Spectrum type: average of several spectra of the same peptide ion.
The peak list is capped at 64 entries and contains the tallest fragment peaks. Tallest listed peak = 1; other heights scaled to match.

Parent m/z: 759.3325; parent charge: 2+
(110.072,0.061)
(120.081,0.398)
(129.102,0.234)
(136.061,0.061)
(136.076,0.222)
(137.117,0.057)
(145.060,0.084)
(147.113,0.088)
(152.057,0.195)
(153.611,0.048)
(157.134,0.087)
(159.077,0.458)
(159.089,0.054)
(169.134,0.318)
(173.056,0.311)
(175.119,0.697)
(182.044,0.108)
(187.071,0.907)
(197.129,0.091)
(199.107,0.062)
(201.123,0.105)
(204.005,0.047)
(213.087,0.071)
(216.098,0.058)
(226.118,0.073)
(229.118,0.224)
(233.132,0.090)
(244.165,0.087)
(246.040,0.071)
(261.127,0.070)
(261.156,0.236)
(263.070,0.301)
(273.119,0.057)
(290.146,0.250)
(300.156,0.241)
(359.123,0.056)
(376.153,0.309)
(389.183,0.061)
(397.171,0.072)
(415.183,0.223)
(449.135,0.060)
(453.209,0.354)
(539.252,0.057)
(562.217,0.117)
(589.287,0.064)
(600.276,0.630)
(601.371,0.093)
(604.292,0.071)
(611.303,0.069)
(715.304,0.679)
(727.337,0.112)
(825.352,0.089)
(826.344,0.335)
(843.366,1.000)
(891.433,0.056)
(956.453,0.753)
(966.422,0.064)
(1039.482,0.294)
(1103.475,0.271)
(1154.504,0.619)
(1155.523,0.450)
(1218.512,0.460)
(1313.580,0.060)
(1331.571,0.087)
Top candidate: DALDM[Oxidation]LQDFYDR (99%)
Modifications: oxidation on M5
Backbone bonds with an ion: 10 of 11
From protein: ATP-dependent RNA helicase DHX58 (Dhx58, Q99J87)
Location: 301-312
Protein's organism: Mus musculus
Residues whose order the peaks leave open: D1-A2
Peak annotations: 120.08 F immonium; 136.08 Y immonium; 159.08 a2; 175.12 y1; 187.07 b2; 201.12 internal-LD-CO; 229.12 internal-LD; 233.13 internal-M[Oxidation]L-CO; 261.13 internal-M[Oxidation]L; 263.07 internal-DM[Oxidation]; 273.12 y2-NH3; 290.15 y2; 300.16 b3; 376.15 internal-LDM[Oxidation]; 389.18 internal-M[Oxidation]LQ; 397.17 b4-H2O; 415.18 b4; 453.21 y3; 562.22 b5; 600.28 y4; 611.30 b6-CH4SO; 715.30 y5; 727.34 p-CH4SO++; 825.35 y6-H2O; 826.34 y6-NH3; 843.37 y6; 956.45 y7; 1039.48 y8-CH4SO; 1103.48 y8; 1154.50 y9-CH4SO; 1155.52 y9-CH4SO M+1; 1218.51 y9; 1313.58 y10-H2O

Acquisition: Sample source (organism): Mus musculus. Precursors were fragmented using HCD.